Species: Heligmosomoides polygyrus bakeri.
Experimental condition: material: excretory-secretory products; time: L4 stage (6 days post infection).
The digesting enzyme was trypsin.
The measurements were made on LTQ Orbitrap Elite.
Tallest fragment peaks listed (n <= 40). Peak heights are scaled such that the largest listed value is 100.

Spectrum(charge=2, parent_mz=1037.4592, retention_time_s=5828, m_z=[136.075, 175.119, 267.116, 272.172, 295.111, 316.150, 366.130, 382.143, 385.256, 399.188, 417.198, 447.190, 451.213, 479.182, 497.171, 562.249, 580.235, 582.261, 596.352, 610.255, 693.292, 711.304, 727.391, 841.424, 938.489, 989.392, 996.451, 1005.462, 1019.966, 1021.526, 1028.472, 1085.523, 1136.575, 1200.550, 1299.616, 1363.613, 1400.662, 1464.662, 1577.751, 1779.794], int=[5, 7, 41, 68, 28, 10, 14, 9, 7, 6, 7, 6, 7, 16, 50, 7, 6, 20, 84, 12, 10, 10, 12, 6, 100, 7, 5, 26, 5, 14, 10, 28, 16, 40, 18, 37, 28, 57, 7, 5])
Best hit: MYSDITYDM(ox)PNMPNIPR
Conf.: secure
Modifications: oxidation on M9; Formula: C89H136N22O29S3; Calculated mass: 2072.9006 Da; Precursor mass error: +1.6 ppm; Explained intensity: 89%; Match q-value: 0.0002; Source protein: PHA domain (php-1, G3C8V5); Position in protein: 100-116; Taxon: Heligmosomoides polygyrus; Precursor neutral mass: 2072.904 Da; Cleavage: one end was not made by the enzyme
Ion assignments: 136.075 imm Y, 175.119 y1, 267.116 a2, 272.172 y2, 295.111 b2, 316.150 int. SDI, 366.130 int. YSD, 382.143 b3, 385.256 y3, 417.198 int. SDIT, 497.171 b4, 582.261 a5, 596.352 y5, 610.255 b5, 693.292 b6-H2O, 711.304 b6, 727.391 y6, 938.489 y8, 989.392 b8, 1005.462 prec-CH4SO++, 1021.526 y9-CH4SO, 1085.523 y9, 1200.550 y10, 1299.616 y11-CH4SO, 1363.613 y11, 1400.662 y12-CH4SO, 1464.662 y12, 1577.751 y13, 1779.794 y15